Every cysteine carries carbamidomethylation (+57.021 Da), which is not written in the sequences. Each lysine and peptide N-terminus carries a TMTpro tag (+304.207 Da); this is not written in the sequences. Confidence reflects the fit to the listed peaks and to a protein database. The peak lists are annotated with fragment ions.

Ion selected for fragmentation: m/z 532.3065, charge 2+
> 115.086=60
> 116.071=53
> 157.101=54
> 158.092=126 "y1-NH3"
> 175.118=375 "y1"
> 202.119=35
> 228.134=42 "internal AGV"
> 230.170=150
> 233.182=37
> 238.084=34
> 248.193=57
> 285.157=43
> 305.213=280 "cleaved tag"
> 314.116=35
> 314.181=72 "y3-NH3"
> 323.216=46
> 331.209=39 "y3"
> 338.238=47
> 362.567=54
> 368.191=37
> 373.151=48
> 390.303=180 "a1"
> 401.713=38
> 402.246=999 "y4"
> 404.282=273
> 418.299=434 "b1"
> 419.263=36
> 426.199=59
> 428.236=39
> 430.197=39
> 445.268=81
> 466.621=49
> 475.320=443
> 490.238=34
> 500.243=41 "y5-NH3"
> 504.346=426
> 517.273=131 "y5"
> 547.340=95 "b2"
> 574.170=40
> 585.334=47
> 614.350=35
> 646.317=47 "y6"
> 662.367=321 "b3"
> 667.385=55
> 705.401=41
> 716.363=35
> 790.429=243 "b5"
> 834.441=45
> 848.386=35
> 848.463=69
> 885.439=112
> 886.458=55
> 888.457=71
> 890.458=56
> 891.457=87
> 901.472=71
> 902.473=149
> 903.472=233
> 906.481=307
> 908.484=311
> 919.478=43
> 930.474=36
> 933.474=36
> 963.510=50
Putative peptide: LEDAGVR - very high
PTMs: only the fixed ones
Precursor mass error: -0.9 ppm
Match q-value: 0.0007
Order taken from the database: none

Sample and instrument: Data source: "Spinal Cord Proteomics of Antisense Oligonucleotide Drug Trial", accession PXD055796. This one is from Homo sapiens. The sample: run type: fraction series; material: spinal cord tissue; extract: high-pH reversed-phase peptide fraction; fraction: 55. Proteins were subjected to digestion with trypsin. Instrument: Orbitrap Astral; fragmentation: HCD.